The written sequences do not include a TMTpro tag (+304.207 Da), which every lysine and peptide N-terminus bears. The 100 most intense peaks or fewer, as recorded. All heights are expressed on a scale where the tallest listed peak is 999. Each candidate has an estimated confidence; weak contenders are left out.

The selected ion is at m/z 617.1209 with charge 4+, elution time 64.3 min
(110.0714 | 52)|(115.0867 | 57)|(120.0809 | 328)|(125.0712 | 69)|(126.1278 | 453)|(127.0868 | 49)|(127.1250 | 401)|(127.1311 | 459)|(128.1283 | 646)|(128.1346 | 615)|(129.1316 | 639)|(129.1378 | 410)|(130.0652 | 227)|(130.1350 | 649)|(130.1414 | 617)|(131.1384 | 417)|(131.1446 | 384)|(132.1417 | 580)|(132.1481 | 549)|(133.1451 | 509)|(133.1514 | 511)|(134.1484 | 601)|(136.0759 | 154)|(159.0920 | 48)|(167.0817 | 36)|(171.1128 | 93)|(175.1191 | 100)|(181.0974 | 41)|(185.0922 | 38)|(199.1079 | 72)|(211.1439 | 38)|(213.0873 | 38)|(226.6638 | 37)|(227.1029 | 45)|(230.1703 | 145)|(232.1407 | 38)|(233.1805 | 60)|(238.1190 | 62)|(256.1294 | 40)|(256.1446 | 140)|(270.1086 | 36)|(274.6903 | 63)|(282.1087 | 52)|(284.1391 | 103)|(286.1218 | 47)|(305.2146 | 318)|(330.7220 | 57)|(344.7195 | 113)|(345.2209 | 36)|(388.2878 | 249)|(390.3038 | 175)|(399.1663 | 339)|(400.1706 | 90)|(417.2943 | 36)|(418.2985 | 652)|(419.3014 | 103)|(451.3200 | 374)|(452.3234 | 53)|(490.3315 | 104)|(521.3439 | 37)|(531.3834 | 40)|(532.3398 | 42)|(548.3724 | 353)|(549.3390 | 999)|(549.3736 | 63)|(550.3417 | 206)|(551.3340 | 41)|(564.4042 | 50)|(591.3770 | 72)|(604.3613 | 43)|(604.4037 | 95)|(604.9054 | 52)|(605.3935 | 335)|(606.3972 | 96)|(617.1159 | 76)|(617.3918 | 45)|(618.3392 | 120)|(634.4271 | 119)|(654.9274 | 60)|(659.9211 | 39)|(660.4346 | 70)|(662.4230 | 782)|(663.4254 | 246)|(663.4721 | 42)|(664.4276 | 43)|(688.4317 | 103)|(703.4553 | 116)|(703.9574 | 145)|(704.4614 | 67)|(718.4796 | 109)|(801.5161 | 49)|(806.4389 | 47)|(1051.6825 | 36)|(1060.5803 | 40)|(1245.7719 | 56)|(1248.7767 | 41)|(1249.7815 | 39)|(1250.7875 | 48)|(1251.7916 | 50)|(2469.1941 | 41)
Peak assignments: y1 (451.32), y2 (548.37), y2++ (274.69), y3 (605.39), y4 (718.48), y6++ (604.40), y7++ (654.93), y8++ (703.46), b1 (418.30), b2 (549.34), b3 (662.42), b6 (1060.58), a1 (390.30), a2 (521.34), a3 (634.43), int IG (171.11), int PT-H2O (181.10), int DP-CO (185.09), int PT (199.11), int LP (211.14), int DP (213.09), int PTG-H2O (238.12), int PTG (256.13), int PW-CO (256.14), int PW (284.14), int PWD (399.17), int GK (490.33), int TGK (591.38), int GKIG (660.43), int PTGK (688.43), int TGKI (704.46), int PTGKI (801.52), W immonium (159.09), whole tag (305.21), tag reporter (126.13), tag reporter (127.13), tag reporter (127.13), tag reporter (128.13), tag reporter (128.13), tag reporter (129.13), tag reporter (129.14), tag reporter (130.14), tag reporter (130.14), tag reporter (131.14), tag reporter (131.14), tag reporter (132.14), tag reporter (132.15), tag reporter (133.15), tag reporter (133.15), tag reporter (134.15), int PWD M+1 (400.17), b1 M+1 (419.30), y1 M+1 (452.32), y2 M+1 (549.37), b2 M+1 (550.34), y6++ M+1 (604.91), y3 M+1 (606.40), b3 M+1 (663.43), b3 M+2 (664.43), y8++ M+1 (703.96)
Rank 1: IMLPWDPTGKIGPK (prob. 99%)
Modified residues: only the fixed ones
Formula: C97[13C]21H192N20[15N]6O27S
Monoisotopic mass: 2464.4698 Da
Error: -6.2 ppm
Intensity explained: 84%
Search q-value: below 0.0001
Species: Homo sapiens

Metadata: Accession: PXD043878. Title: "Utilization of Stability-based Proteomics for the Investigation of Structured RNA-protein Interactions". The sample was sourced from Homo sapiens. Sample details: strain: LNCaP; material: nuclear lysate. Digest: trypsin. Setup: Orbitrap Exploris 480, HCD.